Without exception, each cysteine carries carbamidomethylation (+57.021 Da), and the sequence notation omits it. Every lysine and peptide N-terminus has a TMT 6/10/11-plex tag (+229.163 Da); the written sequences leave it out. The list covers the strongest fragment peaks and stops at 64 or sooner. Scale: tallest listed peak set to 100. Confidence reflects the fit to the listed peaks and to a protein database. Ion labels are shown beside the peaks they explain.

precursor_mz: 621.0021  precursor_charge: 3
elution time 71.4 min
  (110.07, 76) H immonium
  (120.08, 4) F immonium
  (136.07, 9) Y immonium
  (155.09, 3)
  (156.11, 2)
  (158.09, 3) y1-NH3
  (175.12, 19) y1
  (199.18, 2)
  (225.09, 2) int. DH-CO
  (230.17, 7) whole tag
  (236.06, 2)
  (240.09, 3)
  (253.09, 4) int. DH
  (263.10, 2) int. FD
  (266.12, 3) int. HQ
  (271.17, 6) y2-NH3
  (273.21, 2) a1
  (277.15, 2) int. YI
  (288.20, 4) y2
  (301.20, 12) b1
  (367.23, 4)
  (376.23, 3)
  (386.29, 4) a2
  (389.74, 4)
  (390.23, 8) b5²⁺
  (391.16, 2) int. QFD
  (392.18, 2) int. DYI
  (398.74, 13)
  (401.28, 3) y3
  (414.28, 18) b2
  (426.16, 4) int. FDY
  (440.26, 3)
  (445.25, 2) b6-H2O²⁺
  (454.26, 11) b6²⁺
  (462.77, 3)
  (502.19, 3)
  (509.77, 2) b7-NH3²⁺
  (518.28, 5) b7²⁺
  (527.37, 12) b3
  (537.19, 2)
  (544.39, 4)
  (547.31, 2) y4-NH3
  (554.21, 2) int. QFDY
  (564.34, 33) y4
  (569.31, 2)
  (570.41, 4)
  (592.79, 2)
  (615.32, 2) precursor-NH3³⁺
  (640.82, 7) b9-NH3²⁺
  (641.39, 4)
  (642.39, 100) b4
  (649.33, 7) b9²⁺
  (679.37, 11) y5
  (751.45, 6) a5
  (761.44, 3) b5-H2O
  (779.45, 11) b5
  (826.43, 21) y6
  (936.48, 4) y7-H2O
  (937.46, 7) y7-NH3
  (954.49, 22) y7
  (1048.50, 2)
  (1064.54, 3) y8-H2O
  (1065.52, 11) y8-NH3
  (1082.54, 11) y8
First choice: AILDHQQFDYIIR [very strong]
PTMs: only the fixed ones
Elemental formula: C83[13C]4H134N21[15N]O23
Theoretical neutral mass: 1860.0097 Da
Intensity explained: 88%
Source protein: Myotubularin-related protein 13 (Sbf2, E9PXF8)
Species: Mus musculus

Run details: Sample source (organism): Mus musculus. Conditions of this sample: run type: fraction series; material: striatum; mixed conditions: vehicle + L-dopa and sitagliptin + L-dopa; fraction: fraction 05. Digestion: trypsin. Instrument and fragmentation method: Orbitrap Exploris 240, HCD.